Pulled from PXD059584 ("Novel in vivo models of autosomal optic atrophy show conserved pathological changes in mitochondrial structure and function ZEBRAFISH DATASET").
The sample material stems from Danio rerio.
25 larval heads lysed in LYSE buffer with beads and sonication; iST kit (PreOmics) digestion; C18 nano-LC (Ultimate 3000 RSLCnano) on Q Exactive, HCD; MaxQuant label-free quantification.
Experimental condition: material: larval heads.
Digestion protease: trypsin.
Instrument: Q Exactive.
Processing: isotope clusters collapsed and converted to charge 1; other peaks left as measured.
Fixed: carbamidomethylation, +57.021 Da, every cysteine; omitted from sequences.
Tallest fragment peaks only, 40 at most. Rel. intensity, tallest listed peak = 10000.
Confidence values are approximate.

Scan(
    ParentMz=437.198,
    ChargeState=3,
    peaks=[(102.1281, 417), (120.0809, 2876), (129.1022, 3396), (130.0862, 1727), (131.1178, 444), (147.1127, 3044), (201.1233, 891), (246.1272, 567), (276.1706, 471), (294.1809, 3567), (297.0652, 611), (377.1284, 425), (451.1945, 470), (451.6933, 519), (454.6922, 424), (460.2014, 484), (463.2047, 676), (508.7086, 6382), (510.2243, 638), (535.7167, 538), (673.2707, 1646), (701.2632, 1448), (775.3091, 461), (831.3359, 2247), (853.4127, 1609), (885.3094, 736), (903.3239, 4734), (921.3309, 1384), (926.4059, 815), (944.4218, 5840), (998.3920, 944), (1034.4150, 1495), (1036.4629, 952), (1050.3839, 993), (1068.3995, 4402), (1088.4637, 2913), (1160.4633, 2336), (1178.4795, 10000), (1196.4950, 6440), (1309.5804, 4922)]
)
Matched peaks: 147.1127 = y1 +K; 294.1809 = y2 +F; 1036.4629 = y8; 1196.4950 = y9 +C; 701.2632 = b5; 129.1022 = y1-H2O; 130.0862 = y1-NH3; 276.1706 = y2-H2O; 510.2243 = y8-NH3 2+; 1178.4795 = y9-H2O; 998.3920 = b8-H2O; 246.1272 = a2; 673.2707 = a5; 1309.5804 = parent; 120.0809 = immonium F
Possible peptides:
- ICLFELSDFK and a calcium ion in place of two protons (+37.947 Da), position not fixed by the fragments | 90%
Protein match: Beta-crystallin B1 (crybb1, Q6DGZ8)
Organism: Danio rerio
Measured neutral mass: 1308.572 Da